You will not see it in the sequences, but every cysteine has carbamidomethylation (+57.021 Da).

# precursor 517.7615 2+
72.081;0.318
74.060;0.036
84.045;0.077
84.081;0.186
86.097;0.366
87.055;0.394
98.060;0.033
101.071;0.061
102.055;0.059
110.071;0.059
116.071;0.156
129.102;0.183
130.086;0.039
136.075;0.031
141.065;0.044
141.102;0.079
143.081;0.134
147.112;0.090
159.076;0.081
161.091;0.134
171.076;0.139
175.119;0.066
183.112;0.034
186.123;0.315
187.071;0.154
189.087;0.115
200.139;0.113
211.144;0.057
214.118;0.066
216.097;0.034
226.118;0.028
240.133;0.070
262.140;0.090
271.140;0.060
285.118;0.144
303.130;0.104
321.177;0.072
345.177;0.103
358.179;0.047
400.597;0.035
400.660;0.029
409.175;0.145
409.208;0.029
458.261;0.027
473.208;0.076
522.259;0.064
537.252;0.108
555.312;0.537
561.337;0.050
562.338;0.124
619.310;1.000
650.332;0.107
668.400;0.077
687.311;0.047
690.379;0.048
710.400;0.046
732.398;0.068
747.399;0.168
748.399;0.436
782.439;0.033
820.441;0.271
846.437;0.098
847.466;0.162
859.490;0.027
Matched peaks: imm T = 74.060, imm K-NH3 = 84.081, imm L/I = 86.097, imm N = 87.055, y1-H2O+ = 129.102, y1-NH3+ = 130.086, y1+ = 147.112, a2+ = 161.091, b2-H2O+ = 171.076, b2+ = 189.087, y2+ = 262.140, b3-H2O+ = 285.118, b3+ = 303.130, y3-CH4SO+ = 345.177, PLM(ox) internal = 358.179, y3+ = 409.175, y4-CH4SO+ = 458.261, PLM(ox)D internal = 473.208, y4+ = 522.259, y5-CH4SO+ = 555.312, y5+ = 619.310, y6-CH4SO+ = 668.400, y6+ = 732.398, y7-CH4SO+ = 782.439, y7+ = 846.437
Putative peptide: STNLPLM(ox)DK [0.99]
Modified residues: oxidation on M7
Calculated mass: 1033.5114 Da
Precursor error: -2.8 ppm
Backbone bonds with an ion: 7 of 8
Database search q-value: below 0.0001
Measured neutral mass: 1033.508 Da

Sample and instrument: The sample originates from Schistosoma mansoni. Recorded for this sample: material: esophageal fragment of adult worm; time: adult, 45 days after mouse infection. Enzyme: trypsin. Spectra from Q Exactive HF.